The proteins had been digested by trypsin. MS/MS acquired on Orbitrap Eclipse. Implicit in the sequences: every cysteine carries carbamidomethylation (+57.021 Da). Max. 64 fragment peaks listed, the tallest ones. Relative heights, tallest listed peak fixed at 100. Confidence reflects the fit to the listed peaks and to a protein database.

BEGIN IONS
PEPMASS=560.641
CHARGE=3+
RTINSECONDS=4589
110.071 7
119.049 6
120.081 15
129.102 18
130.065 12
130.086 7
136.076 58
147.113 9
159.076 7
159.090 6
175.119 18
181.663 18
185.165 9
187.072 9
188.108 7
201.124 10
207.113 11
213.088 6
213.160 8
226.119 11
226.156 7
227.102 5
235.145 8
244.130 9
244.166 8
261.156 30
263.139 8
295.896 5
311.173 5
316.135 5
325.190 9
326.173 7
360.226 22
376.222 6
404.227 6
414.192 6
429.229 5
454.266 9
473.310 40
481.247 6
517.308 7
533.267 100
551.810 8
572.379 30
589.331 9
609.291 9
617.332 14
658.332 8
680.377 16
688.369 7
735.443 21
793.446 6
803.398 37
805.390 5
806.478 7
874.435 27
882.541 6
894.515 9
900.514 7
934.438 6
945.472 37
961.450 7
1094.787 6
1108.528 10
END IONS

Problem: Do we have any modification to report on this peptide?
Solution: None.

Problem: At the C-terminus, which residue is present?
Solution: It is lysine (K).

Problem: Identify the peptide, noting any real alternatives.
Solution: KPEVYADAAYVIVNK
Probability correct: 99%

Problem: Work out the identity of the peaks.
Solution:
ion	m/z
y1	147.11
y2	261.16
y3	360.23
y4	473.31
y5	572.38
y6	735.44
y7	806.48
b2	226.16
b4	454.27
b5	617.33
b6	688.37
b7	803.40
b8	874.44
b9	945.47
b10	1108.53
y1-H2O	129.10
y1-NH3	130.09
y2-NH3	244.13
internal AD-CO	159.08
internal VI-CO	185.17
internal AD	187.07
internal VI	213.16
internal PE	227.10
internal VY-CO	235.15
internal VY	263.14
internal PEV	326.17
internal YVI	376.22
imm(Y)	136.08

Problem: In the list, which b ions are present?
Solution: b2, b4, b5, b6, b7, b8, b9 and b10.

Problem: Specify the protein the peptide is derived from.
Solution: Possible iron-regulated short-chain dehydrogenase/reductase (Rv3224, O05842), residues 216 to 230.

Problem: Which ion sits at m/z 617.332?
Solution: Assignment for m/z 617.332: b5, i.e. the first 5 residues (KPEVY), charge 1+.

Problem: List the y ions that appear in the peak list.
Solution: y1, y2, y3, y4, y5, y6 and y7.